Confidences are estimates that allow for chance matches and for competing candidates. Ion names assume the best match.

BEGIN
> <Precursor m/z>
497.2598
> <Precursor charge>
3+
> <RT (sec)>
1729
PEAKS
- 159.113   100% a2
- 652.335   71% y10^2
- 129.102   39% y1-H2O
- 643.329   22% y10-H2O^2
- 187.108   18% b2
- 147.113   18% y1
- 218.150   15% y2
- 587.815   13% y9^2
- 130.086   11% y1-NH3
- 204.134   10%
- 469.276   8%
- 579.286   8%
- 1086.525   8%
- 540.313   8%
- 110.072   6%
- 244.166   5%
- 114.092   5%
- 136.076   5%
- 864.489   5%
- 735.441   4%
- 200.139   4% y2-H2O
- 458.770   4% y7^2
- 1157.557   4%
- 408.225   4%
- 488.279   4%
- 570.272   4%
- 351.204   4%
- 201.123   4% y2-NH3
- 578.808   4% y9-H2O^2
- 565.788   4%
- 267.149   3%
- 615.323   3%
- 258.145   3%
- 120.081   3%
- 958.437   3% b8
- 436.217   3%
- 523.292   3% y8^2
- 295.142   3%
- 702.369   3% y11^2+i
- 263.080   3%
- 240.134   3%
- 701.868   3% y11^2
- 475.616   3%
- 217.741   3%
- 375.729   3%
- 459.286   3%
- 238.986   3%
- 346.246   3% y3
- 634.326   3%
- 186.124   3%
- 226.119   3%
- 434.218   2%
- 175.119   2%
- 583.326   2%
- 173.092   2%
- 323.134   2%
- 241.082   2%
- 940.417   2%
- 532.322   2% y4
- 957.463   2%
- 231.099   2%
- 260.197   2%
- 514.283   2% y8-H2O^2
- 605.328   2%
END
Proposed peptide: SVEEEERVWKAK
Probability: 0.99
Modified residues: none; Chemical formula: C65H104N18O22; Calculated mass: 1488.7573 Da; Mass error: +0.2 ppm; Explained intensity: 67%; Bonds covered: 9 of 11; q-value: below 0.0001; Protein's organism: Mus musculus

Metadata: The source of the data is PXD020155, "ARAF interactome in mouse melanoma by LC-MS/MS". The biological material was derived from Mus musculus. Conditions of this sample: strain: NRAS-mutated mouse melanoma cells; material: cultured melanoma cells; medium: HAM F-12 with 10% fetal bovine serum; extract: anti-ARAF immunoprecipitation, on-bead tryptic digest. Proteins were cut into peptides with trypsin. Precursors were fragmented using HCD; instrument: Q Exactive HF-X.